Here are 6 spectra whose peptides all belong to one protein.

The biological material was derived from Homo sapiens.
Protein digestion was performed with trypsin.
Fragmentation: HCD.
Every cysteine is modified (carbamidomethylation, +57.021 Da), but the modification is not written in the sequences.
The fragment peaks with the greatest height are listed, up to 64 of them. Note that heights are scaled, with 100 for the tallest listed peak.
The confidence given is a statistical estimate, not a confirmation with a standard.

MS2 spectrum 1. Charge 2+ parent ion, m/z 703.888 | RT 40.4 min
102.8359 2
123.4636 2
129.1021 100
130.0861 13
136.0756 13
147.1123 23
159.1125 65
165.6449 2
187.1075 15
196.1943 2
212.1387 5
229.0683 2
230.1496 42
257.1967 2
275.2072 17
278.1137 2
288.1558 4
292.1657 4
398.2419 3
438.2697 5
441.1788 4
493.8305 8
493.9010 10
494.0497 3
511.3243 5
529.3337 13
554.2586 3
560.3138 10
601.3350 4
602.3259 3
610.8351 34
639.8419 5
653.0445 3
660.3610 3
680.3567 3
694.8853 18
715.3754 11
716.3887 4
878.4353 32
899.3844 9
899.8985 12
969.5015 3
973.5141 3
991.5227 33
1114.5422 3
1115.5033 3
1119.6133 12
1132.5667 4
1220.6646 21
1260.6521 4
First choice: SVTKIYNYYKK
Estimated confidence: very strong
Alternative assignments: none close
Ion assignments: 129.1021 is y1-H2O, 130.0861 is y1-NH3, 136.0756 is Imm-Y, 147.1123 is y1, 159.1125 is a2, 187.1075 is b2, 212.1387 is int. TK-H2O, 230.1496 is int. TK, 257.1967 is y2-H2O, 275.2072 is y2, 278.1137 is int. YN, 288.1558 is b3, 292.1657 is int. YK, 398.2419 is b4-H2O, 438.2697 is y3, 441.1788 is int. YNY, 511.3243 is b5-H2O, 529.3337 is b5, 554.2586 is int. IYNY, 560.3138 is y8^2+, 601.3350 is y4, 602.3259 is y9-NH3^2+, 610.8351 is y9^2+, 694.8853 is p-H2O^2+, 715.3754 is y5, 878.4353 is y6, 969.5015 is b8, 991.5227 is y7, 1119.6133 is y8, 1132.5667 is b9, 1220.6646 is y9, 1260.6521 is b10

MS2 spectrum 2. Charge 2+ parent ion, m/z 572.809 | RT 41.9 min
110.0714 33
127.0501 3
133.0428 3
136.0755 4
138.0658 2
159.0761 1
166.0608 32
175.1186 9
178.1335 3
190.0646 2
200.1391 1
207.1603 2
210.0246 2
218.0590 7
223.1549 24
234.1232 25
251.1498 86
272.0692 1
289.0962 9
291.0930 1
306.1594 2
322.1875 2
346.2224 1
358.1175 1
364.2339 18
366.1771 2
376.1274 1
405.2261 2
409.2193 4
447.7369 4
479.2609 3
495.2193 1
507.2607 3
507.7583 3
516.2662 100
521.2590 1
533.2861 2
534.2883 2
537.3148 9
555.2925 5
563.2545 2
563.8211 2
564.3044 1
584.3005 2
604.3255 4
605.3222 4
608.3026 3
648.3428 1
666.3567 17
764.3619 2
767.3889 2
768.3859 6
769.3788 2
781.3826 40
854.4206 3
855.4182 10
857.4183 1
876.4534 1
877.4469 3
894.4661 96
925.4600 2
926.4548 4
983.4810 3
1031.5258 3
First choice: IHLDEKSFR
Estimated confidence: very strong
Alternative assignments: none close
Ion assignments: 110.0714 is Imm-H, 175.1186 is y1, 223.1549 is a2, 251.1498 is b2, 322.1875 is y2, 346.2224 is b3-H2O, 364.2339 is b3, 366.1771 is int. HLD, 409.2193 is y3, 447.7369 is y7^2+, 479.2609 is b4, 495.2193 is int. HLDE, 507.2607 is y8-H2O^2+, 507.7583 is y8-NH3^2+, 516.2662 is y8^2+, 537.3148 is y4, 608.3026 is b5, 648.3428 is y5-H2O, 666.3567 is y5, 764.3619 is y6-NH3, 781.3826 is y6, 876.4534 is y7-H2O, 877.4469 is y7-NH3, 894.4661 is y7, 1031.5258 is y8

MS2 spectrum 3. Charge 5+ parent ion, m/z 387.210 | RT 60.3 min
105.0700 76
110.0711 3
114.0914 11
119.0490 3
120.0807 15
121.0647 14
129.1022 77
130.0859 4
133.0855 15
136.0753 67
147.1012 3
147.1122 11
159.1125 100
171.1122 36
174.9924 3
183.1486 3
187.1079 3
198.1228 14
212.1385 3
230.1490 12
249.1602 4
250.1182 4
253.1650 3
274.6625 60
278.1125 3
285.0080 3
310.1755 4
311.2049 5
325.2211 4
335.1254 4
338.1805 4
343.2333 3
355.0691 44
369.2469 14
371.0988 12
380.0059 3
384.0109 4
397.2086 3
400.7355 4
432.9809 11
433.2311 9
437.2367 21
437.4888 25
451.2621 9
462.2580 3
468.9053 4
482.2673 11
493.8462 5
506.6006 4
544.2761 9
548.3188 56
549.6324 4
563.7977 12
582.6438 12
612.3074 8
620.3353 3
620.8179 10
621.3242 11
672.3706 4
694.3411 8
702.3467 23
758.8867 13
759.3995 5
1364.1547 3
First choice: SVTKIYNYYKKFSYK
Estimated confidence: very strong
Alternative assignments: none close
Ion assignments: 120.0807 is Imm-F, 129.1022 is y1-H2O, 130.0859 is y1-NH3, 136.0753 is Imm-Y, 147.1122 is y1, 159.1125 is a2, 187.1079 is b2, 310.1755 is y2, 325.2211 is int. TKI-H2O, 343.2333 is int. TKI, 397.2086 is y3, 400.7355 is y6^2+, 482.2673 is y7^2+, 544.2761 is y4, 563.7977 is y8^2+, 582.6438 is y13^3+, 612.3074 is y9-NH3^2+, 620.8179 is y9^2+, 621.3242 is y9^2+ isotope, 672.3706 is y5, 702.3467 is y10^2+, 758.8867 is y11^2+, 759.3995 is b12-H2O^2+

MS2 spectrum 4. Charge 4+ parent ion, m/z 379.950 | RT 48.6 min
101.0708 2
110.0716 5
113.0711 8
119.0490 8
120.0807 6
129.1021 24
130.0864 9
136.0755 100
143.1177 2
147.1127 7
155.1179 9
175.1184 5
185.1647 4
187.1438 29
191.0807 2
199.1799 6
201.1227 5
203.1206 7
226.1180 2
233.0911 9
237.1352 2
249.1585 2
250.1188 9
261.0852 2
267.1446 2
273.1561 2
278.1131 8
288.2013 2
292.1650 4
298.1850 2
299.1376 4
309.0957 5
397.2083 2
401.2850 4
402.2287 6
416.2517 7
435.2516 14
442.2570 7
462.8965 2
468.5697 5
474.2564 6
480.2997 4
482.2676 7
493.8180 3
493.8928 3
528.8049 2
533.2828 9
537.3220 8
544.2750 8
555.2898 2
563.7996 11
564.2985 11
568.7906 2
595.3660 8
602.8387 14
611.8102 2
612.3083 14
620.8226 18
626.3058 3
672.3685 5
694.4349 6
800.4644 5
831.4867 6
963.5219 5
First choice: IYNYYKKFSYK
Estimated confidence: very strong
Alternative assignments: none close
Ion assignments: 120.0807 is Imm-F, 129.1021 is y1-H2O, 130.0864 is y1-NH3, 136.0755 is Imm-Y, 147.1127 is y1, 249.1585 is a2, 250.1188 is int. YN-CO, 278.1131 is int. YN, 292.1650 is y2-H2O, 397.2083 is y3, 468.5697 is y10^3+, 482.2676 is y7^2+, 544.2750 is y4, 555.2898 is y8-NH3^2+, 563.7996 is y8^2+, 564.2985 is y8^2+ isotope, 611.8102 is y9-H2O^2+, 612.3083 is y9-NH3^2+, 620.8226 is y9^2+, 672.3685 is y5, 800.4644 is y6, 963.5219 is y7

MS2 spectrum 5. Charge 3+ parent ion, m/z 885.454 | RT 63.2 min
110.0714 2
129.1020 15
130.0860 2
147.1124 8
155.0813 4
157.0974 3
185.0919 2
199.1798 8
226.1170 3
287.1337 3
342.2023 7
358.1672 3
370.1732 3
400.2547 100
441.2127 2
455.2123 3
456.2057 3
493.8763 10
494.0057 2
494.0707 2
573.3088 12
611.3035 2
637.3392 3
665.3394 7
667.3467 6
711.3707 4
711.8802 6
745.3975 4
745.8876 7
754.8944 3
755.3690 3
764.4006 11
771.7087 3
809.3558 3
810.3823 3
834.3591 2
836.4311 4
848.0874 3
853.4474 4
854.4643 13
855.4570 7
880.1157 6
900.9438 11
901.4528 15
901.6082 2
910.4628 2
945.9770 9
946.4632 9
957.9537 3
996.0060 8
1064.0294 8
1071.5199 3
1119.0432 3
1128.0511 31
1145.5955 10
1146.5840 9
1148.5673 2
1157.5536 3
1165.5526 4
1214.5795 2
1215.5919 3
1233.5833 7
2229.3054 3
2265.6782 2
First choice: ILDWHVANTDKKSYEPLEDPGVK
Estimated confidence: very strong
Alternative assignments: none close
Ion assignments: 110.0714 is Imm-H, 129.1020 is y1-H2O, 130.0860 is y1-NH3, 147.1124 is y1, 155.0813 is int. PG, 157.0974 is int. GV, 199.1798 is a2, 287.1337 is int. ANT, 342.2023 is b3, 400.2547 is y4, 455.2123 is int. PLED, 665.3394 is b5, 711.3707 is b12^2+, 745.3975 is y13^2+, 745.8876 is b13-H2O^2+, 754.8944 is b13^2+, 764.4006 is b6, 836.4311 is b14^2+, 853.4474 is y15^2+, 854.4643 is y8, 900.9438 is b15^2+, 901.4528 is y16-H2O^2+, 910.4628 is y16^2+, 945.9770 is y17^2+, 1064.0294 is y19^2+, 1119.0432 is b19-H2O^2+, 1128.0511 is b19^2+, 1146.5840 is y10, 1148.5673 is y20-NH3^2+, 1165.5526 is b10, 1214.5795 is y21^2+, 1215.5919 is y11-H2O, 1233.5833 is y11

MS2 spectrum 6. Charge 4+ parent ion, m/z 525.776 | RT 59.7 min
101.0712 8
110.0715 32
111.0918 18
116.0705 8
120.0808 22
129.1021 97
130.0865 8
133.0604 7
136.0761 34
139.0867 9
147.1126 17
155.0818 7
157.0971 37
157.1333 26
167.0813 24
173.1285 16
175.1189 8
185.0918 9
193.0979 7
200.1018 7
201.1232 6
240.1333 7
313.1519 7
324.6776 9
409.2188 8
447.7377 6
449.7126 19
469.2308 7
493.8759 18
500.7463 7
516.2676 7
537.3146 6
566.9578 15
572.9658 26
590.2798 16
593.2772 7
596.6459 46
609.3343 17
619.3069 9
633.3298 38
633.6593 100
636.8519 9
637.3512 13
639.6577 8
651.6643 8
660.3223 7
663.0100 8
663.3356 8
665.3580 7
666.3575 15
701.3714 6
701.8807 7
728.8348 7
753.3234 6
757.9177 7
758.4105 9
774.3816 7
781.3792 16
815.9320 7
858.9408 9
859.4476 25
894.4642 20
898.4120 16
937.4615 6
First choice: [+42.0106]-AAQASDLEKIHLDEKSFR
Estimated confidence: very strong
Alternative assignments: none close
Ion assignments: 101.0712 is Imm-Q, 110.0715 is Imm-H, 120.0808 is Imm-F, 157.0971 is a2, 167.0813 is b2-H2O, 175.1189 is y1, 185.0918 is b2, 313.1519 is b3, 324.6776 is y5-H2O^2+, 409.2188 is y3, 447.7377 is y7^2+, 516.2676 is y8^2+, 537.3146 is y4, 572.9658 is y14^3+, 596.6459 is y15^3+, 636.8519 is y10^2+, 637.3512 is y10^2+ isotope, 663.0100 is y17^3+, 666.3575 is y5, 701.3714 is y11^2+, 757.9177 is y12^2+, 781.3792 is y6, 858.9408 is y14^2+, 894.4642 is y7

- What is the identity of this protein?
  Transaldolase (TALDO1, P37837).

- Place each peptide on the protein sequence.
  ILDWHVANTDKKSYEPLEDPGVK (193-215), SVTKIYNYYKK (216-226), SVTKIYNYYKKFSYK (216-230), IYNYYKKFSYK (220-230), AAQASDLEKIHLDEKSFR (278-295), IHLDEKSFR (287-295).

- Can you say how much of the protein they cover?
  17% coverage, from 56 of 337 residues.